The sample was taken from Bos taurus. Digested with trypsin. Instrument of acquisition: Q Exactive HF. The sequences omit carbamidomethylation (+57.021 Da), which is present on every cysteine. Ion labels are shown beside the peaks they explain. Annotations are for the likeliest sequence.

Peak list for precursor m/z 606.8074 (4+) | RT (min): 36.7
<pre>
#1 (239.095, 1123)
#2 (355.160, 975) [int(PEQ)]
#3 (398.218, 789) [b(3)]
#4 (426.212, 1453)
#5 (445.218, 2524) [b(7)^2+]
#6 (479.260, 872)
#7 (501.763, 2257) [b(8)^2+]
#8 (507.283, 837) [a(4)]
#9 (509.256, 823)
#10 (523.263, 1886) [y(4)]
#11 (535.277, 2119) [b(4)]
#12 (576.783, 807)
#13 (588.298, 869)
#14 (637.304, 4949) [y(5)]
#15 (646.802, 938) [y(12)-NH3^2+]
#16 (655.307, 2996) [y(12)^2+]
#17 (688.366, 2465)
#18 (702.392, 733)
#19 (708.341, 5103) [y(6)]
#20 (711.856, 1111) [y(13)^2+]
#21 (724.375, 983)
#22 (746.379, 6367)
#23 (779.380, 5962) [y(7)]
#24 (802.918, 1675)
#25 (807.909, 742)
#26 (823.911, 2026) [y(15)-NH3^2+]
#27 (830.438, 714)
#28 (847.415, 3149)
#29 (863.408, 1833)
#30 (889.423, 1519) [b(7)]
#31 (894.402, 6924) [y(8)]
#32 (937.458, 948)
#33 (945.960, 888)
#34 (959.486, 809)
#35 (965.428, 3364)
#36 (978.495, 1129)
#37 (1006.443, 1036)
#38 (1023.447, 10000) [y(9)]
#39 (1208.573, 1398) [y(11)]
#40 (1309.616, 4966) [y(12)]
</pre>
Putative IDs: {"HLFHPEQLITGKEDAANNYAR": "99%"}
Modified residues: none; Formula: C107H162N32O33; Theoretical neutral mass: 2423.1982 Da; Mass error: +0.9 ppm; Source protein: Tubulin alpha-8 chain (TUBA8, Q2HJB8); Residues: 85-105; Residues the ladder does not order: H1-F3, P5-Q7, G11-K12, N18-R21